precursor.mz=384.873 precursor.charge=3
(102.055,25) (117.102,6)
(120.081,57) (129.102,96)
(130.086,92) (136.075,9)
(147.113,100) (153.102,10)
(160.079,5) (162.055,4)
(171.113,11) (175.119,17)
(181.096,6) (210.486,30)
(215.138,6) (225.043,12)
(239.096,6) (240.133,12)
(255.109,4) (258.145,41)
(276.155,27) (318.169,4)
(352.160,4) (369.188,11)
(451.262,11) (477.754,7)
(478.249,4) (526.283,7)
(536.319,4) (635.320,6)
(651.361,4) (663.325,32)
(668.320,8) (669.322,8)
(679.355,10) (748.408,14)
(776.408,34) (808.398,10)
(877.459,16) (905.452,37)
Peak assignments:
m/z 147.113: y1
m/z 276.155: y2
m/z 477.754: y7 2+
m/z 526.283: y8 2+
m/z 877.459: b7
m/z 129.102: y1-H2O
m/z 130.086: y1-NH3
m/z 258.145: y2-H2O
m/z 181.096: b2-H2O
m/z 171.113: a2
m/z 369.188: internal-PDR
m/z 663.325: internal-PDRFF
m/z 776.408: internal-PDRFFL
m/z 102.055: imm(E)
m/z 120.081: imm(F)
Candidates, best first:
1. TPDRFFLEK: 99%
Chemical formula: C54H81N13O15
Monoisotopic mass: 1151.5975 Da
Backbone bonds with an ion: 4 of 8
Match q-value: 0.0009
Taxon: Bacillus subtilis
Order not shown by the fragments: D3-L7

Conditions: Taxon: Bacillus subtilis subsp. subtilis str. 168. Experimental condition: strain: 168. The peptides come from proteins digested with trypsin. Spectra from Q Exactive.